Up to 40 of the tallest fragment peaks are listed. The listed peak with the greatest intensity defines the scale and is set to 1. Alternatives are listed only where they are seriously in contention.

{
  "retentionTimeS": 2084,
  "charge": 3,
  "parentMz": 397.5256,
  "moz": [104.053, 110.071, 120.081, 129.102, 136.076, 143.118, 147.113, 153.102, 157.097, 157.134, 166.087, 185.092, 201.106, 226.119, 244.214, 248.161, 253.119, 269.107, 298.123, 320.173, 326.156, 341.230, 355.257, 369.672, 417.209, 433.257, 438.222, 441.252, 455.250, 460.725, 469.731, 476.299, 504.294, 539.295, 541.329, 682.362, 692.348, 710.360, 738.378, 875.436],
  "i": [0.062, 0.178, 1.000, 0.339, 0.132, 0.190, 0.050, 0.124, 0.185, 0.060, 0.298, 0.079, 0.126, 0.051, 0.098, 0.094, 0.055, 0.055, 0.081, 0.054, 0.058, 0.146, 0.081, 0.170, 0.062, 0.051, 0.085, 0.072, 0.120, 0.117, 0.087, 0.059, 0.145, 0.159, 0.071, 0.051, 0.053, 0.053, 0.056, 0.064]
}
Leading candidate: SPMHERVTSF [confident, 99%]
Mods: none | Monoisotopic mass: 1189.5550 Da | Precursor error: -0.0 ppm | Explained intensity: 51% | Backbone bonds with an ion: 6 of 9 | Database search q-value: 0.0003 | From protein: Uncharacterized protein KIAA0930 (KIAA0930, Q6ICG6) | Organism: Homo sapiens | Observed mass: 1189.555 Da | Order not shown by the fragments: S1-P2, E5-R6, V7-T8
Peak labels:
imm(F): 120.081
y1+: 166.087
a2+: 157.097
imm(H): 110.071
b6++: 369.672
b8-H2O++: 460.725
b8++: 469.731
y7++: 438.222
b3-H2O+: 298.123
b2+: 185.092
y7+: 875.436
imm(M): 104.053
y6+: 738.378
internal MH: 269.107
y2+: 253.119

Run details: Organism: Homo sapiens. The sample: clinical group: metastatic ovarian cancer; extract: HLA class I immunopeptidome. The peptides were not produced by a protease digestion step. The fragmentation method was HCD, and the measurements were made on Orbitrap Eclipse.